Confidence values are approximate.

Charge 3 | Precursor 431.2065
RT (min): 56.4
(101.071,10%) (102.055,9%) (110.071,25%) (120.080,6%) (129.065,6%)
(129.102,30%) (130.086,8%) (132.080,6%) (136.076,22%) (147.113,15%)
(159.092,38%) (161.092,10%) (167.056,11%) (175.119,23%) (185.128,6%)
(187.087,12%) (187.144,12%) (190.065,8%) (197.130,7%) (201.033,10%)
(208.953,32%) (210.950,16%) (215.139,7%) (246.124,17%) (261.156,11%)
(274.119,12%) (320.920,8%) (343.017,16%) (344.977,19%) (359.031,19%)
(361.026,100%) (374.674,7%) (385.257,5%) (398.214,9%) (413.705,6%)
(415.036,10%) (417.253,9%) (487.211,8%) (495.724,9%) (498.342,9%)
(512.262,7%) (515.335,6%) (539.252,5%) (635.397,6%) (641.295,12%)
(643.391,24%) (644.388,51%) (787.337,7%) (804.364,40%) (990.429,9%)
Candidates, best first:
1. ITSWYENHNK	99%
Mods: none
Elemental formula: C58H82N16O18
Theoretical neutral mass: 1290.5993 Da
Precursor error: -1.3 ppm
Cleavages seen: 8 of 9
Protein: Cytochrome b-c1 complex subunit 9, mitochondrial (QCR9, P22289)
Residues: 36-45
Cleavage: one end was not made by the enzyme
Fragment ions: 147.113 y1+ | 261.156 y2+ | 398.214 y3+ | 512.262 y4+ | 641.295 y5+ | 804.364 y6+ | 495.724 y7++ | 215.139 b2+ | 129.102 y1-H2O+ | 130.086 y1-NH3+ | 787.337 y6-NH3+ | 487.211 y7-NH3++ | 197.130 b2-H2O+ | 187.144 a2+ | 102.055 imm(E) | 110.071 imm(H) | 136.076 imm(Y) | 159.092 imm(W)

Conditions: Sample species: Saccharomyces cerevisiae. Sample conditions: material: mitochondria. Protein cleavage by trypsin. For these measurements the instrument was Orbitrap Exploris 480.